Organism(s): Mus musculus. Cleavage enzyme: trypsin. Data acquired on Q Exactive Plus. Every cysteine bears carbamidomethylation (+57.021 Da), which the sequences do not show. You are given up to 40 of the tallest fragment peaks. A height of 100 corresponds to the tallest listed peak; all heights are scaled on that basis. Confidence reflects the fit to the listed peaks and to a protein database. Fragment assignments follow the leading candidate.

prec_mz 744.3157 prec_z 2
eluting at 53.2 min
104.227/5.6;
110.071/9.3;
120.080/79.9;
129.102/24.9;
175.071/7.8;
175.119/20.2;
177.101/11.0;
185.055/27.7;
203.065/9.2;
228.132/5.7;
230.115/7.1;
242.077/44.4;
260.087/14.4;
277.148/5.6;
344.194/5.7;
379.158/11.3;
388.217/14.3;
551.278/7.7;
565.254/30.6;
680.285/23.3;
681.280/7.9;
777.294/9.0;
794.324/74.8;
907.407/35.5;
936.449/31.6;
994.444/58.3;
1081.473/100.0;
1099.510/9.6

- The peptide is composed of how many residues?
  Residues: 14.

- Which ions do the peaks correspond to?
  175.119 → y1 +R
565.254 → y5
680.285 → y6 +D
794.324 → y7 +N
907.407 → y8 +L
994.444 → y9 +S
1081.473 → y10 +S
203.065 → b2 +DS
260.087 → b3 +G
777.294 → y7-NH3
185.055 → b2-H2O
242.077 → b3-H2O
175.071 → a2
228.132 → LN internal
379.158 → SGFS internal
120.080 → imm. F

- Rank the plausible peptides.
  DSGFSSLNDSSSER (prob. 0.99)

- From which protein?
  Mitogen-activated protein kinase kinase kinase 20 (Map3k20, Q9ESL4), residues 657 to 670.

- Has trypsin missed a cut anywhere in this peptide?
  The peptide contains none.